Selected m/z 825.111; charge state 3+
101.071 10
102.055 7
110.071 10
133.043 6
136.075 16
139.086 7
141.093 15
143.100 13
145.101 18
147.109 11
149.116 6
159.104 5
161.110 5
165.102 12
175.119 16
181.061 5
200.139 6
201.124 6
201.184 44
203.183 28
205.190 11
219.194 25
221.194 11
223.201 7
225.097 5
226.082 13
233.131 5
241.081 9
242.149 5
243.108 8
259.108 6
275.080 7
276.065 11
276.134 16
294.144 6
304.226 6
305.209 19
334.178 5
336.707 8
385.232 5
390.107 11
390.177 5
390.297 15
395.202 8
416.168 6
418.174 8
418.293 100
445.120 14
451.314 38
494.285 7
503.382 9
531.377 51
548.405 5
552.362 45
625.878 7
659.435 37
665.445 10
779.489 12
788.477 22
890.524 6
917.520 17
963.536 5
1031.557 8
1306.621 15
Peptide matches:
* [+304.2054]-LLQEENC[+57.0215]DIFQNLTK[+304.2054]	0.99
Modifications: an iTRAQ 8-plex tag on the N-terminus, carbamidomethylation on C7 and an iTRAQ 8-plex tag on K15
Molecular formula: C94[13C]14H177N27[15N]2O34S
Calculated mass: 2472.3144 Da
Matched intensity: 55%
Cleavages seen: 11 of 14
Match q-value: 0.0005
Neutral mass: 2472.311 Da
Residues whose order the peaks leave open: C7-D8, I9-Q11
Explained peaks:
imm Q: 101.071
imm E: 102.055
imm C(cam): 133.043
internal LQ: 242.149
internal QN: 243.108
internal NC[+57.0215]: 275.080
internal C[+57.0215]D: 276.065
internal FQ: 276.134
cleaved tag: 305.209
internal NC[+57.0215]D: 390.107
internal FQN: 390.177
a1: 390.297
b1: 418.293
y1: 451.314
a2: 503.382
b2: 531.377
y2: 552.362
b3: 659.435
y3: 665.445
y4: 779.489
b4: 788.477
y5-NH3: 890.524
b5: 917.520
b6: 1031.557
b8: 1306.621

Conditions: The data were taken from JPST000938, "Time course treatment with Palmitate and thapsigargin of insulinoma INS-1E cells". The sample was sourced from Rattus rattus. Sample conditions: material: INS-1E insulinoma cells; strain: INS-1E. The peptides come from proteins digested with trypsin. Instrument: LTQ Orbitrap Velos; fragmentation: HCD.